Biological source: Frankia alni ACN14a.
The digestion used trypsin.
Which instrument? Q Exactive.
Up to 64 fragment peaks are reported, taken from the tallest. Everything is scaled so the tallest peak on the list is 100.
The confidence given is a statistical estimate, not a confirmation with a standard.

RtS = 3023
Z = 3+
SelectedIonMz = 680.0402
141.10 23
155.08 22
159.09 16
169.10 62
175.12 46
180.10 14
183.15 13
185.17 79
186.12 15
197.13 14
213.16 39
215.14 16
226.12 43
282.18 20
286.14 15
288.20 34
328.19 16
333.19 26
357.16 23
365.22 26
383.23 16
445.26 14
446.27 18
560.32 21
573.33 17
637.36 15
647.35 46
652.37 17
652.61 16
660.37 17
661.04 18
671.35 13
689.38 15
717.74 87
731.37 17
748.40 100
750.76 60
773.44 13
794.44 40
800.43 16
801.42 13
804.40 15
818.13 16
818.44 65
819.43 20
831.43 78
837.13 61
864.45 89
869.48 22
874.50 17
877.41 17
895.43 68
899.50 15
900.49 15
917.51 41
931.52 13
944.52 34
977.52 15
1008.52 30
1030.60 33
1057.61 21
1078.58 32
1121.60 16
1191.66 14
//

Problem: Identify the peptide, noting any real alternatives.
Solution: LVDFKNTVLIM[Oxidation]TSNLGTR (prob. 99%)

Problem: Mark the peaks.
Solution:
y7+ 748.40
a2+ 185.17
y8-CH4SO+ 831.43
y8+ 895.43
b7+ 818.44
y1+ 175.12
y6+ 647.35
b8+ 917.51
b2+ 213.16
y9-CH4SO+ 944.52
b9+ 1030.60
y9+ 1008.52
y3+ 333.19
y5+ 560.32
y10-CH4SO+ 1057.61
y4+ 446.27
y7-NH3+ 731.37
b3+ 328.19
b7-H2O+ 800.43
y10+ 1121.60
b8-NH3+ 900.49
b8-H2O+ 899.50
b7-NH3+ 801.42

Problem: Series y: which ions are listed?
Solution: y1, y3, y4, y5, y6, y7, y8, y9 and y10.

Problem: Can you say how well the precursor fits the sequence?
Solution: Referenced to the computed m/z of 680.0382, the error is +2.9 ppm.

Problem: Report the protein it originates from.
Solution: ATP-dependent protease, Hsp 100, part of multi-chaperone system with DnaK, DnaJ, and GrpE (clpB, Q0RB85), residues 651 to 668.